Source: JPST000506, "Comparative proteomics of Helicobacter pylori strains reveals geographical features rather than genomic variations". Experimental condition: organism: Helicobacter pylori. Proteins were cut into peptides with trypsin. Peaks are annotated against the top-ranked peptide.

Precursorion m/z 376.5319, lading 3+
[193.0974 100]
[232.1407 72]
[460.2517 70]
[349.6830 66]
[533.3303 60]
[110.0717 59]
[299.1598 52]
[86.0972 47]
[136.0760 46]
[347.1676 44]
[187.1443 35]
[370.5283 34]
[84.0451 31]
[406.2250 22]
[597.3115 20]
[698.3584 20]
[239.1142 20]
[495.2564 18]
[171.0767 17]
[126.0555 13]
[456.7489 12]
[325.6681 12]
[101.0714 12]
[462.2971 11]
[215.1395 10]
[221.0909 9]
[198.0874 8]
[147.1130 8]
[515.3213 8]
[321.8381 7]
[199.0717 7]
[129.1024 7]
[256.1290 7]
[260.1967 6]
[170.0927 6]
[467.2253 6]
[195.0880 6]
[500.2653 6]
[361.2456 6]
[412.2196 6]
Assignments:
232.1407  y2+
347.1676  y3+
460.2517  y4+
597.3115  y5+
299.1598  y5++
698.3584  y6+
349.6830  y6++
406.2250  y7++
456.7489  y8++
500.2653  y9++
198.0874  b2-H2O+
199.0717  b2-NH3+
412.2196  b4-H2O+
325.6681  b6-H2O++
101.0714  a1+
370.5283  precursor-H2O+++
187.1443  internal TI-CO
215.1395  internal TI
239.1142  internal TH
467.2253  internal THID
84.0451  Q-NH3 immonium
86.0972  L/I immonium
110.0717  H immonium
Call: QSTITHIDGR
Confidence: confident
PTMs: none
Chemical formula: C46H78N16O17
Theoretical neutral mass: 1126.5731 Da
Backbone bonds with an ion: 8 of 9
Organism: Helicobacter pylori
Precursor neutral mass: 1126.574 Da
Residues the ladder does not order: G9-R10